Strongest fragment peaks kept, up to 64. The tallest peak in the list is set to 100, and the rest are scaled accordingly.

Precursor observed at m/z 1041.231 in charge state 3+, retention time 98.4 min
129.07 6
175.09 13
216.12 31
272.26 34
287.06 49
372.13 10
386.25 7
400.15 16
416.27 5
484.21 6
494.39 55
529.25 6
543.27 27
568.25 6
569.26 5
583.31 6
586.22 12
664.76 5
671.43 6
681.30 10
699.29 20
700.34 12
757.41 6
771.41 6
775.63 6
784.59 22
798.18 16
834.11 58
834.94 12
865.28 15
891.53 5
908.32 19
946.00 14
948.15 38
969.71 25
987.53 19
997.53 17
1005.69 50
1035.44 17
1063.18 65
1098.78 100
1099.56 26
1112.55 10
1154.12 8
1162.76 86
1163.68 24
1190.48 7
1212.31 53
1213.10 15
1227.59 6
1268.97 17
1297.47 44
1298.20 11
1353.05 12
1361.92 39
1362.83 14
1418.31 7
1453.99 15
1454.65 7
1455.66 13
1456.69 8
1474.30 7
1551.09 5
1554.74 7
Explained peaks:
175.09	y1
543.27	y4
272.26	y4^2
771.41	y6
386.25	y6^2
987.53	y8
494.39	y8^2
784.59	y14^2
834.11	y15^2
891.53	y16^2
948.15	y17^2
1005.69	y18^2
1063.18	y19^2
1098.78	y20^2
1162.76	y21^2
1212.31	y22^2
1268.97	y23^2
1297.47	y24^2
865.28	y24^3
1361.92	y25^2
1418.31	y26^2
1453.99	y27^2
969.71	y27^3
216.12	b2
287.06	b3
400.15	b4
529.25	b5
586.22	b6
699.29	b7
997.53	b10
1112.55	b11
1227.59	b12
1455.66	b14
1554.74	b15
1474.30	b28^2
568.25	b6-H2O
681.30	b7-H2O
372.13	a4
908.32	y25^3 or b9-H2O
1035.44	precursor-H2O^3
700.34	b7 13C
1456.69	b14 13C
Proposed sequence: SQAIEGLVKAN[Deamidated]DIDVPAALIDSEIDVLRR
Confidence in the match: 99%
PTMs: deamidation on N11 | Monoisotopic mass: 3120.6667 Da | Share of listed intensity explained: 83% | Bonds covered: 18 of 28 | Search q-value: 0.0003 | Residues the ladder does not order: S1-Q2, P16-D21, S22-E23, I24-D25, V26-R28

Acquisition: enzyme=trypsin. The instrument was Orbitrap Fusion, and the fragmentation method was HCD. Expect fragment mass errors of up to 0.5 m/z.